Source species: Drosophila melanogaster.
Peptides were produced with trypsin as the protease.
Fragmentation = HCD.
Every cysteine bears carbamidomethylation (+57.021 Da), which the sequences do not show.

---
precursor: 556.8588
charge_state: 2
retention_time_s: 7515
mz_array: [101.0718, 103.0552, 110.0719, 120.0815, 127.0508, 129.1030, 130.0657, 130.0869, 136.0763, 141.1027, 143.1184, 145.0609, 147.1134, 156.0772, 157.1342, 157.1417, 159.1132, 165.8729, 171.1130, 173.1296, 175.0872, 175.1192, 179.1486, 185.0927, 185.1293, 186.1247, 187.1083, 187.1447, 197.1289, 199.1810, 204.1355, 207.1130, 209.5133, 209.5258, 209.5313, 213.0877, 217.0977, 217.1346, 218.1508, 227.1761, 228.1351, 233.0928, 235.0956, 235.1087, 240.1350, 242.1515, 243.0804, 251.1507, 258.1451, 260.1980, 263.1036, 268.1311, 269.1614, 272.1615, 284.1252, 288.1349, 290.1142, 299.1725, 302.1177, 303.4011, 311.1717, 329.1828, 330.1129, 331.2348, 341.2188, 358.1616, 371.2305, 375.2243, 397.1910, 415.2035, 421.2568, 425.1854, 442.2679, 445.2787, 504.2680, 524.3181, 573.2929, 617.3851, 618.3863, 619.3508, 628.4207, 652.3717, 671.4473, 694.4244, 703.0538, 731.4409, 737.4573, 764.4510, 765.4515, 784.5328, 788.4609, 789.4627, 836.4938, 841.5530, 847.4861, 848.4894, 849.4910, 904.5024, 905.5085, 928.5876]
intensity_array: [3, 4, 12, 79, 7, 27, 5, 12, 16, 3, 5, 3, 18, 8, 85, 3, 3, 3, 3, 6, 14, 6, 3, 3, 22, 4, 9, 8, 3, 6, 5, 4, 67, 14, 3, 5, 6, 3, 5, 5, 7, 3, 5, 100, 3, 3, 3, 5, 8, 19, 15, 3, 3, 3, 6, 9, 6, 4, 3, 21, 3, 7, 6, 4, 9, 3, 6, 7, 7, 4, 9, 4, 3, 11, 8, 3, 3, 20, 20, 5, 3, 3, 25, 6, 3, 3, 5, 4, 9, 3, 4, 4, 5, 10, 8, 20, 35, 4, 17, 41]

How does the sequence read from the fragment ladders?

The precursor ion (m/z 556.8588, charge 2+) has a neutral mass of 1111.703 Da.

y ladder, starting at 19.018 for water plus a proton, read from the C-terminus:
y1 147.1134: +128.0956 = K
y2 218.1508: +71.0374 = A
y3 331.2348: +113.0840 = L/I
y4 445.2787: +114.0439 = N
y6 671.4473: +226.1686 = tentatively L/I + L/I
y7 784.5328: +113.0855 = L/I
y8 841.5530: +57.0202 = G
y9 928.5876: +87.0346 = S
Step from the final y ion to the whole peptide (MH+): 184.12 = maybe A + L/I; order not shown

b ions: N-terminus first, starting mass one proton (1.007):
b2 185.1293: +184.1220 = maybe A + L/I; order not shown
b3 272.1615: +87.0322 = S
b4 329.1828: +57.0213 = G
b5 442.2679: +113.0851 = L/I

These singly charged ions give only part of the sequence: <184.1220>SGL<226.1686>NLAK. Read L as L or I.

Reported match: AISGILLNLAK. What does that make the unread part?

AI weighs 184.121, for the gap of 184.1220.
LL weighs 226.168, for the gap of 226.1686.
Calculated mass 1111.696 Da; observed 1111.703 Da.

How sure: 99%
Peaks accounted for:
* 147.11 = y1
* 218.15 = y2
* 331.23 = y3
* 445.28 = y4
* 671.45 = y6
* 784.53 = y7
* 841.55 = y8
* 928.59 = y9
* 185.13 = b2
* 272.16 = b3
* 329.18 = b4
* 442.27 = b5
* 129.10 = y1-18
* 130.09 = y1-17
* 311.17 = b4-18
* 765.45 = b8-17
* 157.13 = a2
* 240.14 = ISG-18 internal
* 258.15 = ISG internal
* 299.17 = NLA internal
* 341.22 = LLN internal
* 371.23 = ISGI internal